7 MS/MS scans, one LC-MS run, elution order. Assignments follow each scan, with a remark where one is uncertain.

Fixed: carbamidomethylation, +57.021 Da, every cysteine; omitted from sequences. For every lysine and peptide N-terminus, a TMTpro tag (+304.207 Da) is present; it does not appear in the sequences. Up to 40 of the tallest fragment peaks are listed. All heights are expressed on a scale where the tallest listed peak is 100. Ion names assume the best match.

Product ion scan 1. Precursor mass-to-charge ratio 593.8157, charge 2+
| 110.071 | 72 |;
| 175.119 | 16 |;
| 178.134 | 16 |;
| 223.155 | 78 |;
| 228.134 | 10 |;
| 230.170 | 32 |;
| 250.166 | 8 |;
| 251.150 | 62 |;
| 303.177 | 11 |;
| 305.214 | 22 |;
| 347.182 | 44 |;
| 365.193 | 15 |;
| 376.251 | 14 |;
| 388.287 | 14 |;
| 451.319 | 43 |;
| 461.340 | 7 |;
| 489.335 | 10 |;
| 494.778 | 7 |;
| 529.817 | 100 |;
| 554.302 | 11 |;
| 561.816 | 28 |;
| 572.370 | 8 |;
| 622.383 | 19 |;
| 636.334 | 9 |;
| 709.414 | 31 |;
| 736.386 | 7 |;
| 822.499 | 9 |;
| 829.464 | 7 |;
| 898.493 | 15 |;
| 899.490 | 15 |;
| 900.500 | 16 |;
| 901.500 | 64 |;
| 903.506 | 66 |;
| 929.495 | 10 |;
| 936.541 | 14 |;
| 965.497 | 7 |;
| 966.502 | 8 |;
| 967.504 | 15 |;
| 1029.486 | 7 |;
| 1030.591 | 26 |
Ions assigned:
- p-CH4SO^2, 561.82
- tag ion, 305.21
- y_1, 175.12
- b_1, 376.25
- b_2, 489.34
- b_3-CH4SO, 572.37
- a_2, 461.34
Peptide call: ALM[+15.9949]ASM[+15.9949]AR
Match confidence: strong
Molecular formula: C42[13C]7H88N12[15N]2O15S2
Explained intensity: 11%
Source protein: Melanoma-associated antigen D1 (Maged2, Q9ER67)
Observed mass: 1185.617 Da
Residues whose order the peaks leave open: M3-A7

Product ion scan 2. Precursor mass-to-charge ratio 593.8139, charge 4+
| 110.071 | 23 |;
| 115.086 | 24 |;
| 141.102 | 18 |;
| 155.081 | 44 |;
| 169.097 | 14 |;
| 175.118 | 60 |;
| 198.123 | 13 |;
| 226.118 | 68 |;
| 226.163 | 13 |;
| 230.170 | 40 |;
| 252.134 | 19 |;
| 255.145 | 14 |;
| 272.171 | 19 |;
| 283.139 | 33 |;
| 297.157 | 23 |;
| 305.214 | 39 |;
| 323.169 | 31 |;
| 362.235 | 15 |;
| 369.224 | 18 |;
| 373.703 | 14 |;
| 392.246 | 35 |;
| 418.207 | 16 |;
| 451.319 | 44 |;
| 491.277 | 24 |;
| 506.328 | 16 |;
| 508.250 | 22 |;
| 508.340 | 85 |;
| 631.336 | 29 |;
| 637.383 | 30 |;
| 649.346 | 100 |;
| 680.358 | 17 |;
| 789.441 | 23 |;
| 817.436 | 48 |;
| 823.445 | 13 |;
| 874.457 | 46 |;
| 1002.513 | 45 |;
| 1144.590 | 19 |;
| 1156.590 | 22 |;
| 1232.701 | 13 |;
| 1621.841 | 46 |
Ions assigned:
- b_4, 649.35
- y_2, 508.34
- internal-GPA, 226.12
- b_6, 817.44
- b_7, 874.46
- y_1, 451.32
- tag ion, 305.21
- internal-GPQ, 283.14
- internal-PAGP, 323.17
- y_3, 637.38
- b_4-H2O, 631.34
- b_2, 491.28
- a_6, 789.44
- b_10, 1156.59
- internal-PAGPQG, 508.25
- internal-PGP, 252.13
- b_1, 362.24
- y_5, 823.45
- y_1^2, 226.16
Peptide call: GETGPAGPQGAPGPAGEEGK
Match confidence: very strong
Molecular formula: C89[13C]14H164N24[15N]4O35
Explained intensity: 57%
Source protein: Collagen alpha-1(II) chain (Col2a1, P28481)
Observed mass: 2371.226 Da
Residues whose order the peaks leave open: T3-G4, P5-A6, P8-G10, A11-A15, G16-E17

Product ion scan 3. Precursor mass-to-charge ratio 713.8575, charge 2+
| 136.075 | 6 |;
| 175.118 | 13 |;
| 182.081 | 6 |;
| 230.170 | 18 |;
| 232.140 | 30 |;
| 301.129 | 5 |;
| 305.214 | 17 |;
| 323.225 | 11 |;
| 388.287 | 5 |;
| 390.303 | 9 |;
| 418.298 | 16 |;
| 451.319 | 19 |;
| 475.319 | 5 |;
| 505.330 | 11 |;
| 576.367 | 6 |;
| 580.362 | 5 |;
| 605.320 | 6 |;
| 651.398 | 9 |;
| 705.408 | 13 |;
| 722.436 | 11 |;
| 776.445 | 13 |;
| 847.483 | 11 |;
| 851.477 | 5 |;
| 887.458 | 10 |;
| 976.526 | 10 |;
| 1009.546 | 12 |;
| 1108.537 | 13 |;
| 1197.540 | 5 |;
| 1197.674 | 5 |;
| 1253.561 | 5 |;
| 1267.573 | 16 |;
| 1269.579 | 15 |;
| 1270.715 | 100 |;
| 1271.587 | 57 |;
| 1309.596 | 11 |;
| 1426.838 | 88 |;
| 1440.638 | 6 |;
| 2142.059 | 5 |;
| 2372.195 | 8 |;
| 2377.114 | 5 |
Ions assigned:
- tag ion, 305.21
- y_1, 175.12
Peptide call: AGTWGTVCDR
Match confidence: weak
Observed mass: 1425.700 Da
Further peaks fit a co-eluting peptide: LSAEAAEK/2 at m/z 713.92, with y_1 451.32, b_2 505.33, b_3 576.37, y_2 580.36, y_3 651.40, b_4 705.41, y_4 722.44, b_5 776.45, b_6 847.48, y_5 851.48, b_7 976.53, y_7 1009.55

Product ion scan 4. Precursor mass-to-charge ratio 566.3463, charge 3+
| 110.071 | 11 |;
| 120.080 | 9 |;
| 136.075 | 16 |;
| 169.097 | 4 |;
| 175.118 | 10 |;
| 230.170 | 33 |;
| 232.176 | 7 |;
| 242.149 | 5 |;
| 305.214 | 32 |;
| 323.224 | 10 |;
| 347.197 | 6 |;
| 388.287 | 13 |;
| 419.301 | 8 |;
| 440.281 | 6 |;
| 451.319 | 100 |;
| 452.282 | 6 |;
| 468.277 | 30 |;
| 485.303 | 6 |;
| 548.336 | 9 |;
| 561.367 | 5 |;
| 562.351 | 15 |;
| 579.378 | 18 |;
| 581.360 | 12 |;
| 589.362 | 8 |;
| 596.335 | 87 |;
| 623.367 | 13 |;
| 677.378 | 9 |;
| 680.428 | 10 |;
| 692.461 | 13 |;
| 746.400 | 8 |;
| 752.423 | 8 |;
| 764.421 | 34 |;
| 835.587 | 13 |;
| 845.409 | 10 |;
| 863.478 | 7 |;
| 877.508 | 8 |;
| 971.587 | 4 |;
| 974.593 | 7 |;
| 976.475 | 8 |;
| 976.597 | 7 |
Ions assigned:
- y_1, 451.32
- b_2, 596.34
- b_4, 764.42
- tag ion, 305.21
- b_1, 468.28
- y_2, 579.38
- imm. Y, 136.08
- y_2-NH3, 562.35
- y_3, 692.46
- b_5, 877.51
- a_1, 440.28
- internal-LQ, 242.15
- y_2-H2O, 561.37
- internal-PA, 169.10
Peptide call: YQPALQLQK
Match confidence: very strong
Molecular formula: C66[13C]14H131N15[15N]4O20
Explained intensity: 60%
Source protein: Chondroitin sulfate synthase 2 (Chpf, Q6IQX7)
Observed mass: 1696.017 Da
Residues whose order the peaks leave open: P3-A4

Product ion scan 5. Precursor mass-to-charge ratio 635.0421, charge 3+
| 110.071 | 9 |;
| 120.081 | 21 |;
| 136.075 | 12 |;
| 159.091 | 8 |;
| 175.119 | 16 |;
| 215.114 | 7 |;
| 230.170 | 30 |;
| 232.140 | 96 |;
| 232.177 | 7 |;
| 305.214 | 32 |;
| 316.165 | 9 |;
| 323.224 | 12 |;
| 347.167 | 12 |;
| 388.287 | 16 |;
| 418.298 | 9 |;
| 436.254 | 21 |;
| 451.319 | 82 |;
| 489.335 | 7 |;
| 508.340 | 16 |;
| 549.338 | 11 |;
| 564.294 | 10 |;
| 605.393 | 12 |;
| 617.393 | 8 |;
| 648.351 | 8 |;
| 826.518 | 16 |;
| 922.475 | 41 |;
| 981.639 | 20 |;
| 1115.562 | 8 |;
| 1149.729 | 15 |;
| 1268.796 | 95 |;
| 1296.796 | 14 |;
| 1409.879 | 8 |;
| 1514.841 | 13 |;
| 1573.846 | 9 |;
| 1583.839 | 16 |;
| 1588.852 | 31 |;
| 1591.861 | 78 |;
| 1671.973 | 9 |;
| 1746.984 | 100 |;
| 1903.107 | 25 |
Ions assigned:
- y_2, 232.14
- a_6, 1268.80
- y_8, 922.48
- tag ion, 305.21
- p, 1903.11
- imm. F, 120.08
- b_1, 436.25
- b_3, 981.64
- y_1, 175.12
- b_5, 1149.73
- b_6, 1296.80
- y_3, 347.17
- b_2, 549.34
- b_9, 1671.97
- internal-PAF, 316.17
- b_7, 1409.88
- y_2-NH3, 215.11
Peptide call: MLKPAFIFDGR
Match confidence: very strong
Molecular formula: C77[13C]14H145N17[15N]4O20S
Explained intensity: 47%
Source protein: UDP-glucose 6-dehydrogenase (Ugdh, O70475)
Observed mass: 1902.104 Da
Residues whose order the peaks leave open: P4-A5

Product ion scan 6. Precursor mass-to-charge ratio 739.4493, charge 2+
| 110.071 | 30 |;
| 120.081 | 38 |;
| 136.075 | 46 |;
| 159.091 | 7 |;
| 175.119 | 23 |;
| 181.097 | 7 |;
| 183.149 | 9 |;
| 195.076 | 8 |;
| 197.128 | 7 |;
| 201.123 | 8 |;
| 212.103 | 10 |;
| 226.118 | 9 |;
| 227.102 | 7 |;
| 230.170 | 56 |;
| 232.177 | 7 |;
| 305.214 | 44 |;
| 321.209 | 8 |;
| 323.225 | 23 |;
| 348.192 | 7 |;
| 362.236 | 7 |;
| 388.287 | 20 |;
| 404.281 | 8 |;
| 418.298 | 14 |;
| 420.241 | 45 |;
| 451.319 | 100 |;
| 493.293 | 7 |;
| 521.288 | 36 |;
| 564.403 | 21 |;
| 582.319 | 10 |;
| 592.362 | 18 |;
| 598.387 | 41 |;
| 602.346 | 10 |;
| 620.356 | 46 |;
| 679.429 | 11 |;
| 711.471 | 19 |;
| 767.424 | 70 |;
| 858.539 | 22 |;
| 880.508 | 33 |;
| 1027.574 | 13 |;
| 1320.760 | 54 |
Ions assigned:
- y_1, 451.32
- b_4, 767.42
- b_3, 620.36
- b_1, 420.24
- tag ion, 305.21
- y_2, 598.39
- imm. F, 120.08
- b_2, 521.29
- b_5, 880.51
- y_4, 858.54
- y_3, 711.47
- a_3, 592.36
- b_6, 1027.57
- b_3-H2O, 602.35
- internal-TV, 201.12
- a_2, 493.29
- internal-TVF, 348.19
Peptide call: DTVFIFK
Match confidence: very strong
Molecular formula: C59[13C]14H114N10[15N]4O17
Explained intensity: 58%
Source protein: Stromelysin-1 (Mmp3, P28862)
Observed mass: 1476.884 Da
Residues whose order the peaks leave open: none

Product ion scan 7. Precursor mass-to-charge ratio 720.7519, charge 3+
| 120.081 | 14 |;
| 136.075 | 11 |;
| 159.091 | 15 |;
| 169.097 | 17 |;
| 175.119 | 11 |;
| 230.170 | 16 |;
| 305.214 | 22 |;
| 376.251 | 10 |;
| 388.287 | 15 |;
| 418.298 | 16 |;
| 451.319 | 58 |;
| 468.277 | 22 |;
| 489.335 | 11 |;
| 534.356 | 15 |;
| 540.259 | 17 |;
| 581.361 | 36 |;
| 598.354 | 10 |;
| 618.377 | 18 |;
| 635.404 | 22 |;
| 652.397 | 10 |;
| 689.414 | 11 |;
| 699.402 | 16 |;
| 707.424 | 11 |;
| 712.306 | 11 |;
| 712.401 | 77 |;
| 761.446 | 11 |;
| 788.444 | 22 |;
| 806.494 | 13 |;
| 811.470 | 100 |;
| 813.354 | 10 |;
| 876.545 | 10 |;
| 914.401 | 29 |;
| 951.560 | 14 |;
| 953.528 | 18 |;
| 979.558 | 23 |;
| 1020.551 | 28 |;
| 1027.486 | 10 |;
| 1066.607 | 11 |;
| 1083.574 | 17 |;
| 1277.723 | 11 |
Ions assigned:
- b_4, 811.47
- b_3, 712.40
- y_1, 451.32
- b_2, 581.36
- b_6, 979.56
- b_1, 468.28
- y_3-CH4SO, 635.40
- tag ion, 305.21
- internal-PA, 169.10
- y_3, 699.40
- y_2-CH4SO, 534.36
- a_6, 951.56
- b_9, 1277.72
- imm. Y, 136.08
- y_2, 598.35
- y_6-CH4SO, 876.55
Peptide call: YLMVPALQGALTM[+15.9949]K
Match confidence: very strong
Molecular formula: C86[13C]14H168N18[15N]4O25S2
Explained intensity: 57%
Source protein: Immunoglobulin-binding protein 1 (Igbp1, Q61249)
Observed mass: 2159.234 Da
Residues whose order the peaks leave open: P5-A6, L7-G9, A10-L11
Further peaks fit a co-eluting peptide: ALETSVDLITTGDFMSR/3 at m/z 720.71, with y_1 175.12, b_2 489.34, y_4 540.26, b_3 618.38, y_6 712.31, y_7 813.35, y_8 914.40, b_7 1020.55, y_9 1027.49

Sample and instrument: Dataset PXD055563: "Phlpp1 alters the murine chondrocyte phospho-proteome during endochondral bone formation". Species of origin: Mus musculus. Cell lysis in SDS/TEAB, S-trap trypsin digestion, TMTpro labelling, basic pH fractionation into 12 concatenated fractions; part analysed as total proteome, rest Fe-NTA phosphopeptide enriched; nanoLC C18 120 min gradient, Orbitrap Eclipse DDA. The sample: material: chondrocytes; extract: total protein (unenriched); fraction: 03. Digestion enzyme: trypsin.